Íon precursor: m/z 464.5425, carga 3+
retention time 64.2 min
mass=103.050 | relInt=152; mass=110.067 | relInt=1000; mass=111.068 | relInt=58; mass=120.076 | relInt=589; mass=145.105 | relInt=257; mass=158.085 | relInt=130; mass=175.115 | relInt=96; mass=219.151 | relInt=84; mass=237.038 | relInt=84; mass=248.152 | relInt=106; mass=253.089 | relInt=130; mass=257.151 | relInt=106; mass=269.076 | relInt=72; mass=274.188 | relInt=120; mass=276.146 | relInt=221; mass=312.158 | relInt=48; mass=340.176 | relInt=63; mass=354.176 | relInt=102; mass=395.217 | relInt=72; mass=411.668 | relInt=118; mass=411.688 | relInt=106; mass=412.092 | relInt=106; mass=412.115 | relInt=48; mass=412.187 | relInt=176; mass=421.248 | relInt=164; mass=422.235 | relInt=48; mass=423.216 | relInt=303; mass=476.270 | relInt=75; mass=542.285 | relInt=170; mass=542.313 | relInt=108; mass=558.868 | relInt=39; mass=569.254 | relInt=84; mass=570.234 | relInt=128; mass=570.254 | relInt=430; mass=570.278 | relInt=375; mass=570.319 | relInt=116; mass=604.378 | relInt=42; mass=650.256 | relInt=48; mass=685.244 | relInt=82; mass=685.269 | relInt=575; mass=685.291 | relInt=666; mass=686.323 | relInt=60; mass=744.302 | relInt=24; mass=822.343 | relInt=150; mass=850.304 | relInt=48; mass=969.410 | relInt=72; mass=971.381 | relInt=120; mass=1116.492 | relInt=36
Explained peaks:
274.188 → y2
421.248 → y3
570.254 → y4
685.269 → y5
822.343 → y6
411.668 → y6^2
969.410 → y7
1116.492 → y8
276.146 → b1
423.216 → b2
570.278 → b3
354.176 → b4^2
411.688 → b5^2
971.381 → b6
248.152 → a1
395.217 → a2
542.285 → a3
What it could be:
1) (itraq4)-MFFHDC(mmts)FVR	0.99
Elemental formula: C61[13C]3H90N15[15N]O13S3; Calculated mass: 1390.6106 Da; Explained intensity: 40%; Bond coverage: 7 of 8; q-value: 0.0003; Precursor neutral mass: 1390.606 Da; Residues the ladder does not order: V8-R9

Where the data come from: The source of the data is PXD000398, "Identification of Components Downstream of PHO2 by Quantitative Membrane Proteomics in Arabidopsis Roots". The biological material was derived from Arabidopsis thaliana. Sample conditions: material: root; fraction: SCX fraction 48. The proteins had been digested by trypsin. The instrument used was TripleTOF 5600.